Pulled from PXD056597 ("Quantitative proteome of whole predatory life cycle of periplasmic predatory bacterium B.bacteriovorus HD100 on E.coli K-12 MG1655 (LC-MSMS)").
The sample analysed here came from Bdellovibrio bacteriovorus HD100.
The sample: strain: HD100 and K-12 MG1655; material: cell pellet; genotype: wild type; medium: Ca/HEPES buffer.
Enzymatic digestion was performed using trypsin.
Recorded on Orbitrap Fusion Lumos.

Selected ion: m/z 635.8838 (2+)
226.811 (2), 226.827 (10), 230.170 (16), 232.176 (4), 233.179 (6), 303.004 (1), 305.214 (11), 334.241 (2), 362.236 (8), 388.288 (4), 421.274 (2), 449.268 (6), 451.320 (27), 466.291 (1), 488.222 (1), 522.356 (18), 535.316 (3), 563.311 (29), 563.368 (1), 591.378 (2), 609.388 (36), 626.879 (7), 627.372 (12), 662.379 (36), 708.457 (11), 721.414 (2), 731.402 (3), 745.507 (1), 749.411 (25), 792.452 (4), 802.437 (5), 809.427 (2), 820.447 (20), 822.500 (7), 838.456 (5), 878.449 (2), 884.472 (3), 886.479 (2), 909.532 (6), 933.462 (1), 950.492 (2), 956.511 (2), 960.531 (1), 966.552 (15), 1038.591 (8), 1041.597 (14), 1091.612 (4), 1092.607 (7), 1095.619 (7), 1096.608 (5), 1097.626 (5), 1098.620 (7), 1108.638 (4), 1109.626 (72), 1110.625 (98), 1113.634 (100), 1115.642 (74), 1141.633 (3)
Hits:
1. (+304.21)-GSNVSAK(+304.21): 99%
Mods: a TMTpro tag on the N-terminus and a TMTpro tag on K7
Chemical formula: C42[13C]14H97N11[15N]4O17
Share of listed intensity explained: 37%
Bond coverage: 6 of 6
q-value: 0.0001
Protein match: Transcription termination/antitermination protein NusA (nusA, Q6MMS7)
Position in protein: 437-443
Precursor neutral mass: 1269.753 Da
Interpreted peaks:
609.39  y3
662.38  b4
563.31  b3
451.32  y1
749.41  b5
820.45  b6
522.36  y2
627.37  prec-NH3^2
305.21  cleaved tag
708.46  y4
362.24  b1
822.50  y5
626.88  prec-H2O^2
909.53  y6
449.27  b2
802.44  b6-H2O
792.45  a6
535.32  a3
731.40  b5-H2O
421.27  a2
721.41  a5
591.38  y3-H2O
334.24  a1